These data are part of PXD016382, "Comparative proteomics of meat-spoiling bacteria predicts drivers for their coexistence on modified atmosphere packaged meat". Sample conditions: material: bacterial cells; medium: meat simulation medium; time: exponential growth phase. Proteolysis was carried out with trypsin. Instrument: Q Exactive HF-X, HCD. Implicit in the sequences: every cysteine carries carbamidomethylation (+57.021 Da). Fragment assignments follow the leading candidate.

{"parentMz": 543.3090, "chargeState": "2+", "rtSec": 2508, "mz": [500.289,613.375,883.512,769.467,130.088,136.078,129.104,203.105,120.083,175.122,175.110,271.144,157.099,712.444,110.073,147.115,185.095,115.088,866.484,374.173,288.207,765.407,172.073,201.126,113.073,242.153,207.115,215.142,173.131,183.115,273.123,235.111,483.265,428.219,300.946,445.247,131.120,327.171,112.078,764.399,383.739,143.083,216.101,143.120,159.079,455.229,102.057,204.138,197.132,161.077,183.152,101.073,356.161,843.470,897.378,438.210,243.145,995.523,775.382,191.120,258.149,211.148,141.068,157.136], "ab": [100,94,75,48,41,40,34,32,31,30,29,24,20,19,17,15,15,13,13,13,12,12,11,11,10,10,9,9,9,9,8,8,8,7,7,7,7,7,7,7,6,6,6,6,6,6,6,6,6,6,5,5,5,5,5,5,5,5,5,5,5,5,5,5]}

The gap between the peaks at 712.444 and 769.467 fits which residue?
Gap 57.023: glycine (G), residue mass 57.021.

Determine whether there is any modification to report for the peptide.
Nope.

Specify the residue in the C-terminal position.
R, arginine.

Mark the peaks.
- 175.122: y1 +R
- 500.289: y4 +PLD
- 613.375: y5 +L
- 712.444: y6 +V
- 769.467: y7 +G
- 883.512: y8 +N
- 203.105: b2 +TT
- 374.173: b4 +NG
- 273.123: y2-17
- 483.265: y4-17
- 866.484: y8-17
- 185.095: b2-18
- 356.161: b4-18
- 455.229: b5-18
- 175.110: a2
- 129.104: GV-28 internal
- 157.099: GV internal
- 172.073: NG internal
- 183.152: LP-28 internal
- 211.148: LP internal
- 216.101: TN internal
- 271.144: NGV internal

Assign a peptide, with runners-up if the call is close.
TTNGVLPLDR 99%